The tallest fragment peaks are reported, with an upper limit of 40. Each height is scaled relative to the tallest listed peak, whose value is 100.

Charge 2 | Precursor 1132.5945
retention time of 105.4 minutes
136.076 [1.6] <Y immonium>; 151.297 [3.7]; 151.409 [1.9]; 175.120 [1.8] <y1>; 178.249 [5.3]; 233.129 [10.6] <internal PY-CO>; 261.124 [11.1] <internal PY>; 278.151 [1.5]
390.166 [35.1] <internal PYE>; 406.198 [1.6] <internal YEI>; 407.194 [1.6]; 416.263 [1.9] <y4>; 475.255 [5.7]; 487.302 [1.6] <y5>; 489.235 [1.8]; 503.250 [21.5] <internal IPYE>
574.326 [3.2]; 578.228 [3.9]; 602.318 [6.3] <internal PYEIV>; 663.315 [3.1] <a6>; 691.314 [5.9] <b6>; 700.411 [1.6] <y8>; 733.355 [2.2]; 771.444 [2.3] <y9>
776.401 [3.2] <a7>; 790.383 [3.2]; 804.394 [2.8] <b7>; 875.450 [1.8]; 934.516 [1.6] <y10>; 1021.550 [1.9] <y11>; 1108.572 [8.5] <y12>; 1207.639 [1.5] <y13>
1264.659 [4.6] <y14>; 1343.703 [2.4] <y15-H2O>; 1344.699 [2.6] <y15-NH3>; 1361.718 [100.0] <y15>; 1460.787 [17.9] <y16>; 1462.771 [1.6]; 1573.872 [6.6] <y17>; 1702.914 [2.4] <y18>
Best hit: MGIPYEIVPGVSSYAAAAAAIGR (prob. 0.99)
Modifications: none; Formula: C102H162N26O30S; Monoisotopic mass: 2263.1671 Da; Precursor error: +3.2 ppm; Share of listed intensity explained: 88%; Order not fixed by the main ion series: M1-Y5, A20-G22

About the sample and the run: Source organism: Moorella thermoacetica ATCC 39073. The proteins were cleaved with trypsin. For these measurements the instrument was Orbitrap Fusion Lumos and fragmentation was done by HCD.